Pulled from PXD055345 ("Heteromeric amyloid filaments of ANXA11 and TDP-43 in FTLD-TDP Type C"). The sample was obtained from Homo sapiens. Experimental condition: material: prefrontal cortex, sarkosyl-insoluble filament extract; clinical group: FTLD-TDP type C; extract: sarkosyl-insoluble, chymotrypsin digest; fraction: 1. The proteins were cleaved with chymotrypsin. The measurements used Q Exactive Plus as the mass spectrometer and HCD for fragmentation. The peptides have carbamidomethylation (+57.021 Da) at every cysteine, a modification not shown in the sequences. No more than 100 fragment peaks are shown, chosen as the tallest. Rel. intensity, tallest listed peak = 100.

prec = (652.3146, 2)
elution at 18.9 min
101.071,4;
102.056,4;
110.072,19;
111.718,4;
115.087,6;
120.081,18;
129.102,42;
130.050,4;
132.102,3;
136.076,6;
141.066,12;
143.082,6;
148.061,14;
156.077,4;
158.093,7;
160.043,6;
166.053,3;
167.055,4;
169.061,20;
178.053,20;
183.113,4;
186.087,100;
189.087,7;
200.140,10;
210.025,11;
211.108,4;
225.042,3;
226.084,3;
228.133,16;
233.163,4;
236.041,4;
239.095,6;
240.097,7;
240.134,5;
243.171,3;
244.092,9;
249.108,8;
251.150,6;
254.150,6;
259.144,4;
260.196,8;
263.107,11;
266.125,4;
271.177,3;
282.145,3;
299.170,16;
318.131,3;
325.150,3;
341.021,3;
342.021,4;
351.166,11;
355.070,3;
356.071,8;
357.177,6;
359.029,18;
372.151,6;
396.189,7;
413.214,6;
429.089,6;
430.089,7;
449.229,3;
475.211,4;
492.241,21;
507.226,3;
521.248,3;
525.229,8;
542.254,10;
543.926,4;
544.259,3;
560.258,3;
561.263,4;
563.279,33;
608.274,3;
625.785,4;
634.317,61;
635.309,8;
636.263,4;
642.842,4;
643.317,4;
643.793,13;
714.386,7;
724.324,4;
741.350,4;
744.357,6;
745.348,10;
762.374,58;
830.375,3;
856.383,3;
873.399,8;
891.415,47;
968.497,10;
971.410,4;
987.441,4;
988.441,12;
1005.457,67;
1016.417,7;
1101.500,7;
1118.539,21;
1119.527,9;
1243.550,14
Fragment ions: 148.061: y_1+, 249.108: y_2+, 492.241: y_4+, 563.279: y_5+, 634.317: y_6+, 762.374: y_7+, 891.415: y_8+, 1005.457: y_9+, 1118.539: y_10+, 186.087: b_2+, 299.170: b_3+, 413.214: b_4+, 542.254: b_5+, 741.350: b_7+, 968.497: b_9+, 130.050: y_1-H2O+, 318.131: y_3-H2O+, 475.211: y_4-NH3+, 744.357: y_7-H2O+, 745.348: y_7-NH3+, 873.399: y_8-H2O+, 987.441: y_9-H2O+, 988.441: y_9-NH3+, 169.061: b_2-NH3+, 282.145: b_3-NH3+, 396.189: b_4-NH3+, 525.229: b_5-NH3+, 724.324: b_7-NH3+, 158.093: a_2+, 271.177: a_3+, 643.317: precursor-H2O++, 115.087: internal AA-CO, 143.082: internal AA, 189.087: internal ST, 200.140: internal NL-CO, 226.084: internal NE-H2O, 228.133: internal NL, 244.092: internal NE, 357.177: internal LNE, 372.151: internal NEQ, 101.071: Imm-Q, 102.056: Imm-E
Match: ANLNEQAARSTE, very high
Modified residues: none
Molecular formula: C51H86N18O22
Monoisotopic mass: 1302.6164 Da
Precursor error: -1.3 ppm
Bond coverage: 10 of 11
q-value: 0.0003
Protein's organism: Homo sapiens
Termini: one end was not made by the enzyme
Residues whose order the peaks leave open: A1-N2